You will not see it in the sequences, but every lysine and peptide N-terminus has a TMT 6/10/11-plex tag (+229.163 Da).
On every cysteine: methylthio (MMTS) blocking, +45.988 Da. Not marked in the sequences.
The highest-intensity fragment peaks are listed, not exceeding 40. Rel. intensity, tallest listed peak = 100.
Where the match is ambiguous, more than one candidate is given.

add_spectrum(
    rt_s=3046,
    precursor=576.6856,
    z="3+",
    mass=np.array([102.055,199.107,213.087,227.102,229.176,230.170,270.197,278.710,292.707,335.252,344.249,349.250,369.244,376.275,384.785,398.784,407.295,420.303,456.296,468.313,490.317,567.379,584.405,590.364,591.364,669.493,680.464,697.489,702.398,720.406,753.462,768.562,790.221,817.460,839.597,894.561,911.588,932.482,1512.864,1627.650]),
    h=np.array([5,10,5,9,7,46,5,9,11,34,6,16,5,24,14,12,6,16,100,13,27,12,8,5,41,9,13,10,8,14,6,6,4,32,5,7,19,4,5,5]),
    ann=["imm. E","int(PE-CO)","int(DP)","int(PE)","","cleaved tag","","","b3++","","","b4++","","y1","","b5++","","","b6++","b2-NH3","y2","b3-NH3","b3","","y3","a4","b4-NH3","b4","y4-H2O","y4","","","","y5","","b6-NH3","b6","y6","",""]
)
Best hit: RVVIVDPETNK
Conf.: 0.99
Mods: only the fixed ones | Precursor mass error: +0.1 ppm | Share of listed intensity explained: 77% | Backbone bonds with an ion: 8 of 10 | Protein: Desmoplakin (DSP, G1T4V7)

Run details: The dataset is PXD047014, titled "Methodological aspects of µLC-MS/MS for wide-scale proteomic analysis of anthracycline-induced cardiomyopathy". The sample analysed here came from Oryctolagus cuniculus. Recorded for this sample: strain: New Zealand White; material: left ventricular myocardium; tmt channels: daunorubicin-treated and saline control, 3 animals each. Digestion: trypsin. Instrument and fragmentation method: Q Exactive, HCD.